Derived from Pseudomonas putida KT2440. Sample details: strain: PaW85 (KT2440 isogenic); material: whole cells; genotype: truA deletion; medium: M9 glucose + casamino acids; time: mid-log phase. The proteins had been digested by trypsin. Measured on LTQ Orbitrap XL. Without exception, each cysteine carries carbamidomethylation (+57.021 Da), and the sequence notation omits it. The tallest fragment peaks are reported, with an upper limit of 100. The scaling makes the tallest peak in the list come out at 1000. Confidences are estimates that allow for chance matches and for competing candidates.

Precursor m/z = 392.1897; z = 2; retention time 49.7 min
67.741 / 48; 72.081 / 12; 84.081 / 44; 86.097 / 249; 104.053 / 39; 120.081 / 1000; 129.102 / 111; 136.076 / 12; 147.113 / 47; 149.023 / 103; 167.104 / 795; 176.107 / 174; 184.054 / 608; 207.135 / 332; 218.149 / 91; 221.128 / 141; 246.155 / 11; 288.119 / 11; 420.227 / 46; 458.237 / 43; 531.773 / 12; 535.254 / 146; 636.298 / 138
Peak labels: 147.11 [y1 +K], 218.15 [y2 +A], 420.23 [y4 +AM], 535.25 [y5 +D], 636.30 [y6 +T], 129.10 [y1-H2O], 221.13 [a2], 288.12 [internal-TDA], 84.08 [K-NH3 immonium], 104.05 [M immonium], 120.08 [F immonium]
Peptide call: FTDAMAK - 99%
Modified residues: none | Chemical formula: C34H54N8O11S | Error: +2.0 ppm | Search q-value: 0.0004 | Organism: Pseudomonas putida | Precursor neutral mass: 782.365 Da | Residues the ladder does not order: A4-M5